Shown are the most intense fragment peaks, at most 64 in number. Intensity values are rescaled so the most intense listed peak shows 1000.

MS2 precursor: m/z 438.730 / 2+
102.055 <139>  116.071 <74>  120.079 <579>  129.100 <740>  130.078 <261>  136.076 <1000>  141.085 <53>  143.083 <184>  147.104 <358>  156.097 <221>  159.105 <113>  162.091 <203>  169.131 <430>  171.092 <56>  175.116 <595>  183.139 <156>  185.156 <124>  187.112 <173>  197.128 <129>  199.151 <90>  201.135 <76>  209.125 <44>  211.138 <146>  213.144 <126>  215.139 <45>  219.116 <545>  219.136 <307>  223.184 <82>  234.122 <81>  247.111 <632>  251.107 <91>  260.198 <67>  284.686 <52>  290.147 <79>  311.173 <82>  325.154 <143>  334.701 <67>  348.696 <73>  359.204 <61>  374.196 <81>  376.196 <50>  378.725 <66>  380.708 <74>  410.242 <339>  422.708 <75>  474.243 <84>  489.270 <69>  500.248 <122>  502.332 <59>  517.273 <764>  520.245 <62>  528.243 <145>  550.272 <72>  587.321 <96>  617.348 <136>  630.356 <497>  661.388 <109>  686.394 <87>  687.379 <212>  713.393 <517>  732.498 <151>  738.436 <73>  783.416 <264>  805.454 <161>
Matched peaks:
175.116  y1 +R
290.147  y2 +D
517.273  y4 +NI
630.356  y5 +L
687.379  y6 +G
247.111  b2 +[Delta:H(2)C(2)]-YG
474.243  b4 +LN
587.321  b5 +I
500.248  y4-NH3
162.091  a1
219.116  a2
136.076  Imm-Y
Leading candidate: [Delta:H(2)C(2)]-YGLNIDR
Certainty: 0.80
Neutral mass: 875.445 Da

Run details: The protease here was trypsin.